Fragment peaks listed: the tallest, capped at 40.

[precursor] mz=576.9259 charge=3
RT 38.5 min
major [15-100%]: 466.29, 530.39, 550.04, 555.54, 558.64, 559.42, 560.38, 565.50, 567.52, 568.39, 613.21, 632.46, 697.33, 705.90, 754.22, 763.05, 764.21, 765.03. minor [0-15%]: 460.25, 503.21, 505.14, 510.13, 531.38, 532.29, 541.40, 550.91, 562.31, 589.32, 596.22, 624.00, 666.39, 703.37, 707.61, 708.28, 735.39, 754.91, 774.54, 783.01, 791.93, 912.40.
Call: GFNFM(+15.99)GQNNNEEALK
Confidence: secure, 99%
Other possibilities: nothing close
Formula: C73H109N21O26S
Precursor neutral mass: 1727.756 Da
Order not fixed by the main ion series: G1-F2, Q7-N8, E12-A13
Marked peaks:
y(4): 460.25
y(5): 589.32
y(6): 703.37
y(9)^2: 530.39
y(10)^2: 558.64
y(11)^2: 632.46
y(12)^2: 705.90
y(13)^2: 763.05
b(5): 613.21
b(8): 912.40
b(13)^2: 735.39
b(14)^2: 791.93
b(5)-NH3: 596.22
b(4) or y(8)^2: 466.29

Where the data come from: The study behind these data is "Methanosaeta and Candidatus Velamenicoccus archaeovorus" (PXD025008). The sample: run type: fraction series; organism: Methanosaeta and Candidatus Velamenicoccus archaeovorus (enrichment culture); material: cells; medium: methanogenic medium with limonene as carbon source; fraction: gel slice 02. Digest: trypsin. Data were collected with CID fragmentation on LTQ Orbitrap Velos. MS2 resolution: low (0.5 m/z tolerance).